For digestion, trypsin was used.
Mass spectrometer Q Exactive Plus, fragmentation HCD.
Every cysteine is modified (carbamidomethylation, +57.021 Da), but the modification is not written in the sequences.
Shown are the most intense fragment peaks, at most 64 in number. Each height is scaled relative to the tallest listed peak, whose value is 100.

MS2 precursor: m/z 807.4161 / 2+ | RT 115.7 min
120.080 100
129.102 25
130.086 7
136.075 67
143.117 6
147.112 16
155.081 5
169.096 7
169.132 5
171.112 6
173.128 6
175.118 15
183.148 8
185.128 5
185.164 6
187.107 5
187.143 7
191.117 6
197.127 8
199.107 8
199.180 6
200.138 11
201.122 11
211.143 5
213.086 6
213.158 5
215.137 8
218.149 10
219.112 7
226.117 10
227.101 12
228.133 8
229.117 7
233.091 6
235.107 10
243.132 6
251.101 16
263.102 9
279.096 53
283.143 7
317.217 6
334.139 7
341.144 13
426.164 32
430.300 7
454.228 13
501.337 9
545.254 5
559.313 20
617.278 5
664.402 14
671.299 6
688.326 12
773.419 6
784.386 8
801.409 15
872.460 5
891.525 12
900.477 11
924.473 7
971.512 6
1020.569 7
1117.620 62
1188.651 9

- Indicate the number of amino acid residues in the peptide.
  It contains 14 residues.

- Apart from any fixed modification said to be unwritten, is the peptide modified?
  Modified: yes (deamidation on N2).

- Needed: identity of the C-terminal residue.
  Lysine (K)

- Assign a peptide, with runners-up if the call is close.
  {"YN[Deamidated]FAPENIYALVAK": 0.98}

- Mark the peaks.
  {"147.112": "y_1", "218.149": "y_2", "317.217": "y_3", "430.300": "y_4", "501.337": "y_5", "664.402": "y_6", "891.525": "y_8", "1020.569": "y_9", "1117.620": "y_10", "559.313": "y_10 2+", "1188.651": "y_11", "279.096": "b_2", "426.164": "b_3", "129.102": "y_1-H2O", "130.086": "y_1-NH3", "200.138": "y_2-H2O", "201.122": "y_2-NH3", "251.101": "a_2", "143.117": "int(VA-CO)", "169.096": "int(AP)", "171.112": "int(VA)", "185.128": "int(AL)", "185.164": "int(LV-CO)", "191.117": "int(FA-CO)", "199.107": "int(PE-CO)", "213.158": "int(LV)", "219.112": "int(FA)", "227.101": "int(PE)", "228.133": "int(NI)", "235.107": "int(YA)", "263.102": "int(N[Deamidated]F)", "334.139": "int(N[Deamidated]FA)", "341.144": "int(PEN)", "454.228": "int(PENI)", "688.326": "int(PENIYA)", "120.080": "immonium F", "136.075": "immonium Y"}

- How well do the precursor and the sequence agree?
  The calculated m/z comes out at 807.4141, for an error of +2.4 ppm.